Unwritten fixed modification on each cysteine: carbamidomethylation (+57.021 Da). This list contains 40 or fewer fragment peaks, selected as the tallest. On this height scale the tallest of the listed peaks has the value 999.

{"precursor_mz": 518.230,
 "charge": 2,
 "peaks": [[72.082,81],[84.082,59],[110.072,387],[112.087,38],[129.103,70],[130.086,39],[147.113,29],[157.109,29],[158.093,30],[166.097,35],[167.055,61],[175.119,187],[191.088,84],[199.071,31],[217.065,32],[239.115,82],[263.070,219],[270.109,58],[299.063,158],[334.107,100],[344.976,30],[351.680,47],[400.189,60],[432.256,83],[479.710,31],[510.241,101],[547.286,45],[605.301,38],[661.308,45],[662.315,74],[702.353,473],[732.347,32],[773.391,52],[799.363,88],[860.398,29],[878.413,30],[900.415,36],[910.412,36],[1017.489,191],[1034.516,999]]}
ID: M(+15.99)DAPSSNAAR
Probability correct: 80%
Fragment assignments: 112.09 = Imm-R-NH3; 157.11 = y(1)-H2O; 158.09 = y(1)-NH3; 175.12 = y(1); 199.07 = b(2)-CH4SO; 263.07 = b(2); 270.11 = b(3)-CH4SO; 334.11 = b(3); 351.68 = y(7)++; 605.30 = y(6); 702.35 = y(7); 773.39 = y(8)

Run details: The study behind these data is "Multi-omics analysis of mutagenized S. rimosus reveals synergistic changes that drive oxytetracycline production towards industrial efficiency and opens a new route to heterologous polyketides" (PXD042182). The biological material was derived from Streptomyces rimosus subsp. rimosus. Conditions of this sample: material: cells. Proteolytic enzyme: trypsin. Run on Q Exactive HF. The peak lists were processed by MaxQuant, which moves fragments of known charge to their 1+ m/z.